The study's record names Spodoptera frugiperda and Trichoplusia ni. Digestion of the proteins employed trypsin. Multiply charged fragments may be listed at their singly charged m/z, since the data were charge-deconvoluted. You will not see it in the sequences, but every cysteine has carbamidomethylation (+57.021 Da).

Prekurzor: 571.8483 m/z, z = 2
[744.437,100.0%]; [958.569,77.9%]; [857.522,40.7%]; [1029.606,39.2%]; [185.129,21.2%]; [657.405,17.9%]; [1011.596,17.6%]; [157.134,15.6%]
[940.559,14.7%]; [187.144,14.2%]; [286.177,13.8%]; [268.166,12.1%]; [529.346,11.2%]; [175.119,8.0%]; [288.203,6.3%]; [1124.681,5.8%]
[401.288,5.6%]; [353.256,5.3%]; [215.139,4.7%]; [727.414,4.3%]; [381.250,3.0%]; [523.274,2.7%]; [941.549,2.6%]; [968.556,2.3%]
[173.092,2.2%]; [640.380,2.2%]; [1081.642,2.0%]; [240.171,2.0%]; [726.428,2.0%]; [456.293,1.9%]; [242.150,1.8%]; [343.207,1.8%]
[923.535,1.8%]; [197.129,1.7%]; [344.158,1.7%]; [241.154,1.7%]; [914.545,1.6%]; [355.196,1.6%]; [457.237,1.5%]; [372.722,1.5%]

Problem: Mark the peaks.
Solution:
744.437 → y6
958.569 → y8
857.522 → y7
1029.606 → y9
185.129 → b2
657.405 → y5
1011.596 → y9-H2O
157.134 → a2
940.559 → y8-H2O
187.144 → internal TL-CO
286.177 → b3
268.166 → b3-H2O
529.346 → y4
175.119 → y1
288.203 → y2
401.288 → y3
215.139 → internal TL
727.414 → y6-NH3
381.250 → b4-H2O
941.549 → y8-NH3
173.092 → internal AT
640.380 → y5-NH3
726.428 → y6-H2O
242.150 → internal QI
197.129 → internal TL-H2O
344.158 → internal SQQ
372.722 → y6++

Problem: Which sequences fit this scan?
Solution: IATLSQQIIR
Conf.: confident
Alternative assignments: nothing close

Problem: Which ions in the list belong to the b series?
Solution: b2 and b3.

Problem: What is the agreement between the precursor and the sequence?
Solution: Using the theoretical m/z of 571.8482, one obtains an error of +0.1 ppm.

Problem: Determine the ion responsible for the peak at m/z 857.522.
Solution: m/z 857.522 is labelled y7, which refers to the last 7 residues (LSQQIIR), charge 1+.